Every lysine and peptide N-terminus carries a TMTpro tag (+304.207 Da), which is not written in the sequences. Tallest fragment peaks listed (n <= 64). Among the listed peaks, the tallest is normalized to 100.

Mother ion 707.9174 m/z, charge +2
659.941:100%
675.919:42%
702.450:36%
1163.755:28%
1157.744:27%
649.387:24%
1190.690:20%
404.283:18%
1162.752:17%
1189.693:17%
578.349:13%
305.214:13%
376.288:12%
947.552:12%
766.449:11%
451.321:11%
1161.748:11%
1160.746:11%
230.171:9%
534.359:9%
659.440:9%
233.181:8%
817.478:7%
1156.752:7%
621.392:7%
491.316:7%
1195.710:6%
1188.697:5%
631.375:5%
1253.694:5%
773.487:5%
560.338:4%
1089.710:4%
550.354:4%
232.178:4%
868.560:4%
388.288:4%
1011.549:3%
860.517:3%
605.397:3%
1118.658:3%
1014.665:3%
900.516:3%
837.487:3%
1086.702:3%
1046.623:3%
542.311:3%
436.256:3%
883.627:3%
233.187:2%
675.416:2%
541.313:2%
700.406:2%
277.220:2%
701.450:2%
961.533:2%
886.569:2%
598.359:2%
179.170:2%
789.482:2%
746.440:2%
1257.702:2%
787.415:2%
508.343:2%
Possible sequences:
* VSSAPAM(ox)K [0.99]
Mass error: +3.9 ppm
Matched intensity: 44%
Backbone bonds with an ion: 7 of 7
Protein's organism: Mus musculus
Observed mass: 1413.820 Da
Order taken from the database: none
Fragment matches: 451.321 y1+, 598.359 y2+, 766.449 y4+, 837.487 y5+, 1011.549 y7+, 404.283 b1+, 491.316 b2+, 578.349 b3+, 649.387 b4+, 746.440 b5+, 817.478 b6+, 534.359 y2-CH4SO+, 605.397 y3-CH4SO+, 702.450 y4-CH4SO+, 773.487 y5-CH4SO+, 860.517 y6-CH4SO+, 947.552 y7-CH4SO+, 560.338 b3-H2O+, 631.375 b4-H2O+, 900.516 b7-CH4SO+, 376.288 a1+, 550.354 a3+, 621.392 a4+, 789.482 a6+, 675.919 prec-CH4SO++, 305.214 intact tag

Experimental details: Source species: Mus musculus. Peptides were generated by digestion with trypsin. Tandem mass spectra were obtained on Q Exactive HF by means of HCD fragmentation.